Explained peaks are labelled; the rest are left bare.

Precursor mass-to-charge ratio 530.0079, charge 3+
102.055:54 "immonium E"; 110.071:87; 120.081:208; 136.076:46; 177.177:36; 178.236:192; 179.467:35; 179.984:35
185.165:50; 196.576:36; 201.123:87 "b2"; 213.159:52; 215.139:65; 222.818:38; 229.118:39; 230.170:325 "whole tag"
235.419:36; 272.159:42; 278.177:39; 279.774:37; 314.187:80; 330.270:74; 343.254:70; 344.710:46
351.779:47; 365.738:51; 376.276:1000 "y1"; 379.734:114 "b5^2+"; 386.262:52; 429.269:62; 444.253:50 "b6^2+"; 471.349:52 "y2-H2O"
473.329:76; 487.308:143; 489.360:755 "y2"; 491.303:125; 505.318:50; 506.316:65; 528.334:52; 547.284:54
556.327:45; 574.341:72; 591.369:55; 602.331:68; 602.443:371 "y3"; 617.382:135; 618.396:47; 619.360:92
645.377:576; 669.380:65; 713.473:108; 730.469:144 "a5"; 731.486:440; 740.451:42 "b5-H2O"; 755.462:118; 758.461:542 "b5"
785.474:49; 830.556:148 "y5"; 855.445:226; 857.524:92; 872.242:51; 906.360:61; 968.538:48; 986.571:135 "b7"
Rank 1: SLK(tmt)EAEVLLK(tmt), secure
Modifications: a TMT 6/10/11-plex tag on K3 and a TMT 6/10/11-plex tag on K10
Formula: C67[13C]8H132N14[15N]2O20
Calculated monoisotopic mass: 1587.0013 Da
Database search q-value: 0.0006
From protein: SH3 domain-containing protein (EVPL, A0ABI8AH94)
Taxon: Felis catus
Order not fixed by the main ion series: S1-L2, K3-A5

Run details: Sample from Felis catus. The sample: material: kidney medulla. For digestion, trypsin was used. MS/MS acquired on Orbitrap Fusion Lumos.